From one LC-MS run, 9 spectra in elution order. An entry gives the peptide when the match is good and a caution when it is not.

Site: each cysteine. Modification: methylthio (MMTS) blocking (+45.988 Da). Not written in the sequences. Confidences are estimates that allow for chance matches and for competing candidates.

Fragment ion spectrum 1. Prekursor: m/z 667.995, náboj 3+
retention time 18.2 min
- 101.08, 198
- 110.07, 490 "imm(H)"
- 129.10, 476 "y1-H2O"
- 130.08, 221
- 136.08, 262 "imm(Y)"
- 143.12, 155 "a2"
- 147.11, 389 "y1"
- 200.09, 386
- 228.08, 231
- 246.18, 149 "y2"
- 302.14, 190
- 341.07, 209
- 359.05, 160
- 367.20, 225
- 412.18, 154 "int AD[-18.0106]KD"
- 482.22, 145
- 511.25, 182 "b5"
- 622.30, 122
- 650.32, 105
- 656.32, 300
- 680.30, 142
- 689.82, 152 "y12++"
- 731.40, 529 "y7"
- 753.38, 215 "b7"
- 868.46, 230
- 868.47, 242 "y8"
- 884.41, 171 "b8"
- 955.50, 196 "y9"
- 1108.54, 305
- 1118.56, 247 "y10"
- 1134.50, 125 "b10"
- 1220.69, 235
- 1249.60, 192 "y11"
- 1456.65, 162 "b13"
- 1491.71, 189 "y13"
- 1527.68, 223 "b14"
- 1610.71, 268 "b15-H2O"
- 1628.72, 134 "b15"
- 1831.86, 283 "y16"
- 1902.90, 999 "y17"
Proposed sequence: VAD[-18.0106]KDIEMYSHGQATQVK (prob. 45%); or VADKD[-18.0106]IEMYSHGQATQVK (prob. 45%); or other (prob. 10%)

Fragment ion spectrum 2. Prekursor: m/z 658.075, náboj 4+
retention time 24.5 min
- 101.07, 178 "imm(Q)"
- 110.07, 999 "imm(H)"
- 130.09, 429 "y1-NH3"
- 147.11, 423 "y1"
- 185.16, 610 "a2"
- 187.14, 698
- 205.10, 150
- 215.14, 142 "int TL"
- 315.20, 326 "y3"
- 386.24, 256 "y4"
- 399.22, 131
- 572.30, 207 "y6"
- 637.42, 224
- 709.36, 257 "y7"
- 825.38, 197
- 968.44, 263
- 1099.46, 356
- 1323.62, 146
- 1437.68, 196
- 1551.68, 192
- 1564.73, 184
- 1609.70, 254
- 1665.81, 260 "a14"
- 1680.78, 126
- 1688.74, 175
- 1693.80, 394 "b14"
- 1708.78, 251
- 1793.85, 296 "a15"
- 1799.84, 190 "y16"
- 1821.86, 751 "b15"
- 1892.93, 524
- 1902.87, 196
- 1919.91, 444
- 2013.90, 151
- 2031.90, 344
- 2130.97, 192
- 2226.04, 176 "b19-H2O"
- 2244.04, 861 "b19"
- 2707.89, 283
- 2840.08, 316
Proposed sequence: IVETLHHLVQNNQEQVHADAPAK + a calcium ion in place of two protons (+37.947 Da) (site open) (prob. 40%); or other (prob. 60%)

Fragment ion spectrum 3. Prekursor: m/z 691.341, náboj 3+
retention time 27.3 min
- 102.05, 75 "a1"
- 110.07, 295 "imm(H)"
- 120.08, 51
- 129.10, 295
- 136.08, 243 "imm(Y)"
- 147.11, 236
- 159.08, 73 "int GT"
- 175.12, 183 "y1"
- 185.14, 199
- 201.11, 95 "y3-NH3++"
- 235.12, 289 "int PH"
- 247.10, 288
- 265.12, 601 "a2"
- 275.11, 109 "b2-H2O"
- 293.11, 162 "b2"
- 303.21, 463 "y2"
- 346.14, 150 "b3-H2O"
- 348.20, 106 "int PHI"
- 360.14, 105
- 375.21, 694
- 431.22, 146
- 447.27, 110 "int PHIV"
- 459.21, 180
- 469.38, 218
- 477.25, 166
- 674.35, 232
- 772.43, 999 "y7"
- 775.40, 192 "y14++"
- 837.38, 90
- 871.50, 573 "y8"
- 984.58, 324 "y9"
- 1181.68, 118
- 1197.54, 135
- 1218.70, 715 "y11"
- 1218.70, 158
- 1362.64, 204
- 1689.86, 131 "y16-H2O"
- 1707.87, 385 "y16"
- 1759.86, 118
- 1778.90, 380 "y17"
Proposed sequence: EYAGTSEDPHIVPSIGDKR via the M+1 peak (prob. 50%); or EYAGTSEDPHLVPSIGDKR via the M+1 peak (prob. 50%)

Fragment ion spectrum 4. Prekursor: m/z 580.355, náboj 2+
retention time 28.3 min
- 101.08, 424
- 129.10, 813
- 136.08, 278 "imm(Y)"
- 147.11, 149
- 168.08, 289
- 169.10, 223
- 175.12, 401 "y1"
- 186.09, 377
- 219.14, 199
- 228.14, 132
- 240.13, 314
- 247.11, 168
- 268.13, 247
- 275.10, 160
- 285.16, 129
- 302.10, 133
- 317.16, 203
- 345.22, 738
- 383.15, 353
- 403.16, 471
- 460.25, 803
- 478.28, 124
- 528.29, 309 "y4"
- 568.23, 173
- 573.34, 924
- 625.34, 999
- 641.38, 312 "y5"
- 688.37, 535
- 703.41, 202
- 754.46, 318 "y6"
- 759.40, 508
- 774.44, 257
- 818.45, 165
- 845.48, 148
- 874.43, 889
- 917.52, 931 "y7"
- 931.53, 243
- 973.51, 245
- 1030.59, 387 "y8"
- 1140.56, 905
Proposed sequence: KLYLIQQPR via the M+1 peak (prob. 99%)
Molecular formula: C54H91N15O13
Monoisotopic mass: 1157.6921 Da
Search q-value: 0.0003

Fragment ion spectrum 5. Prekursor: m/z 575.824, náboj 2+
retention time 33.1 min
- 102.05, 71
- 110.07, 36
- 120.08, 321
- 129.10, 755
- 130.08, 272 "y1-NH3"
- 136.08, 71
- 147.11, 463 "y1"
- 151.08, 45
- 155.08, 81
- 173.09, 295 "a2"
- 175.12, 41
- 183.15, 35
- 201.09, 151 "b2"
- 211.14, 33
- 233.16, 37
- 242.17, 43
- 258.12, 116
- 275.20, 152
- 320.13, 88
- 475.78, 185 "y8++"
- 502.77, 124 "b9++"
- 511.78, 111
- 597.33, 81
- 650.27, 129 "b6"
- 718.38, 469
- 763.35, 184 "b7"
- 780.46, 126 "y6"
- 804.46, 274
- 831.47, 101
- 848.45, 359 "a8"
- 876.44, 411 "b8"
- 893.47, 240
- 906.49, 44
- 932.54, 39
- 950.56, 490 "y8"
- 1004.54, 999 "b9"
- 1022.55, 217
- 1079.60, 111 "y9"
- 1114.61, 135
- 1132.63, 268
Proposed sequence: AEGLQEILKK, carrying a sodium ion in place of a proton (+21.982 Da) at an undetermined site (prob. 90%)

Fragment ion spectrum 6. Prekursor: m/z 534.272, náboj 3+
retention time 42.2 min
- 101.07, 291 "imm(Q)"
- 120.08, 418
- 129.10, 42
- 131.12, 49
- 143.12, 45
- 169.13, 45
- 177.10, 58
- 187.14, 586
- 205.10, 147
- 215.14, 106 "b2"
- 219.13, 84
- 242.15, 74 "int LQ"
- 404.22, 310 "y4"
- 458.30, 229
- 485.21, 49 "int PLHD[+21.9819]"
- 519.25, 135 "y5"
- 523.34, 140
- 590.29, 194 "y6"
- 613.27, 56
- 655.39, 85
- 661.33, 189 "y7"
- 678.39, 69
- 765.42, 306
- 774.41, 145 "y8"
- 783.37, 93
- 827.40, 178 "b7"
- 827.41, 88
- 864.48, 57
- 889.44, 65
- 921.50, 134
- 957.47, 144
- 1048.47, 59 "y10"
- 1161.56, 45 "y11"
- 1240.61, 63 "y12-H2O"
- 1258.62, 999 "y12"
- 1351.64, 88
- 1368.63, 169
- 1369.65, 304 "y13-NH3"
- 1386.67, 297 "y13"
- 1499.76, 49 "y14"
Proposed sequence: TLQPLHDLAADAASR plus a sodium ion in place of a proton (+21.982 Da), site not determined (prob. 90%)

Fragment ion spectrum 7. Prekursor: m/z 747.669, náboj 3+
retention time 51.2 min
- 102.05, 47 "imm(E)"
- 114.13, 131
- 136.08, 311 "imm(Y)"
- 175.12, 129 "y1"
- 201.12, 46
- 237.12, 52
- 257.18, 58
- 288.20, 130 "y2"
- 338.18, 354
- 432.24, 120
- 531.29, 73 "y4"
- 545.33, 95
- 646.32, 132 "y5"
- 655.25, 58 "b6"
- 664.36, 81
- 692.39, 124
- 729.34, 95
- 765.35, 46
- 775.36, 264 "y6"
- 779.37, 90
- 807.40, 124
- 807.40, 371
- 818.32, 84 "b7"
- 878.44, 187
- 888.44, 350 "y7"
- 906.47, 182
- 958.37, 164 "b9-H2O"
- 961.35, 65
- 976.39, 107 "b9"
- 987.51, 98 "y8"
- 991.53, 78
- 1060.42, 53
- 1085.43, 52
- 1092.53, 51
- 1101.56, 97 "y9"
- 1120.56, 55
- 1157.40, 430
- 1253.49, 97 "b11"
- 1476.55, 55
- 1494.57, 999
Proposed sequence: MHGVDDYASYNVLEDQDLR via the M+1 peak (prob. 99%)
Molecular formula: C95H142N26O35S
Monoisotopic mass: 2238.9852 Da
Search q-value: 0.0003

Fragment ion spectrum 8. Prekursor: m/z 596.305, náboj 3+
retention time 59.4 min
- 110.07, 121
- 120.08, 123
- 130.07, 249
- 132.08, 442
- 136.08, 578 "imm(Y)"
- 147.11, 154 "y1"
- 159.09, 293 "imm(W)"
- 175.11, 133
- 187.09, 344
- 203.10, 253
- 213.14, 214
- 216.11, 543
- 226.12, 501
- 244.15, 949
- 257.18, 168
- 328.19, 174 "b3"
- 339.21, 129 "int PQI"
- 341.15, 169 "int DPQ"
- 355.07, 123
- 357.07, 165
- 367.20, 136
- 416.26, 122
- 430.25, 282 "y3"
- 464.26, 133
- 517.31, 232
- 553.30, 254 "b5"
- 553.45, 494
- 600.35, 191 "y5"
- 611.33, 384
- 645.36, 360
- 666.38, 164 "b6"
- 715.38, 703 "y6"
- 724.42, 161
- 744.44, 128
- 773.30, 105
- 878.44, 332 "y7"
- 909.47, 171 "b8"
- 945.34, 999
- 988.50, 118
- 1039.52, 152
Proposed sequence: IVDPQINEYN[+0.9840]GIWPK (prob. 90%)
Molecular formula: C83H123N19O25
Monoisotopic mass: 1785.8938 Da

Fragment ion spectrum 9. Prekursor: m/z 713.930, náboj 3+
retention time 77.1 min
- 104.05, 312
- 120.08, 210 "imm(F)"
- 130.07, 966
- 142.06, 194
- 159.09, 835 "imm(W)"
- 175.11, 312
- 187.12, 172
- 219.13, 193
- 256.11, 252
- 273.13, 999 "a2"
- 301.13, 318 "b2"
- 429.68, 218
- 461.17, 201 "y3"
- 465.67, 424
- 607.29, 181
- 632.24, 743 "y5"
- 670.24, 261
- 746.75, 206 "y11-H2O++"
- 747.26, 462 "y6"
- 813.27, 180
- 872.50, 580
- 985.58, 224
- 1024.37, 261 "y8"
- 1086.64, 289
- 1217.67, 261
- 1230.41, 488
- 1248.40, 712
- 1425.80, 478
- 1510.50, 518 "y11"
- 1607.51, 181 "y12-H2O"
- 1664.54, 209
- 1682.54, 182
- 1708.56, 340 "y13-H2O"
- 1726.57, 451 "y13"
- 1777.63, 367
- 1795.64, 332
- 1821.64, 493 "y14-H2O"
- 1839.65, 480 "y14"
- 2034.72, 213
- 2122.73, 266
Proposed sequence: NWLTDFDWNYDGNHCR plus a calcium ion in place of two protons (+37.947 Da), site not determined (prob. 90%)

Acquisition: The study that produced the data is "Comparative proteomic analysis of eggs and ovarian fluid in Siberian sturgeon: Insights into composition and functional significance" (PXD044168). Taxon: Acipenser baerii. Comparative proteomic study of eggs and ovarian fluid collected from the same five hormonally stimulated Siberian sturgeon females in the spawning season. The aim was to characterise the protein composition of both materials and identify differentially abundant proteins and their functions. Protease: trypsin. Recorded on Orbitrap Exploris 480.